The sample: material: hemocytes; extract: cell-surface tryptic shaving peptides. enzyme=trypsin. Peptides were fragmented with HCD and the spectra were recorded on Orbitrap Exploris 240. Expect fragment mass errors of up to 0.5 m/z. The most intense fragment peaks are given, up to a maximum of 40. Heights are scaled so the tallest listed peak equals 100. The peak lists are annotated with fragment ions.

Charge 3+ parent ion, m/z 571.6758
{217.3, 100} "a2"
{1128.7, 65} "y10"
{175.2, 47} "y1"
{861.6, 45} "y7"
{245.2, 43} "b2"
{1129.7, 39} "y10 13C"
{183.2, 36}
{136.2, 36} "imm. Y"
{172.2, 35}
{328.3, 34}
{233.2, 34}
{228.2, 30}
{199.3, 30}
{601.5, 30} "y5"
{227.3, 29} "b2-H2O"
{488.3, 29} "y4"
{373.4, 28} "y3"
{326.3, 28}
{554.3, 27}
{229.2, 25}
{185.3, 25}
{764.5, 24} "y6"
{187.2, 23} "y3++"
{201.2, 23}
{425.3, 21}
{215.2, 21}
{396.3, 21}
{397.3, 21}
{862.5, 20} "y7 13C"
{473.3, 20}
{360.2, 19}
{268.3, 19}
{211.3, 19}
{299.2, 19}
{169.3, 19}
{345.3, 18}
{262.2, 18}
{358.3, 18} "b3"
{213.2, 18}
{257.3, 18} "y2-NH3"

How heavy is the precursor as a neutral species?
The value is 1712.006 Da, the product of (m/z − 1.00728) and 3.

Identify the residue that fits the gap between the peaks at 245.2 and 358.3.
Gap of 113.1 observed, consistent with residue mass 113.1 for leucine or isoleucine (L/I).

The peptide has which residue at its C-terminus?
Arginine, symbol R.

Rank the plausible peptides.
MLIVKPGLPYLDVVR
Match probability: 0.99
Other contenders: nothing close

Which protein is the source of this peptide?
Delta-aminolevulinic acid dehydratase (413708, A0A7M7GSZ8), residues 268 to 282.

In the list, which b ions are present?
b2 and b3.

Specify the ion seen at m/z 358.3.
The identity of the m/z 358.3 peak is b3: the first 3 residues (MLI), charge 1+.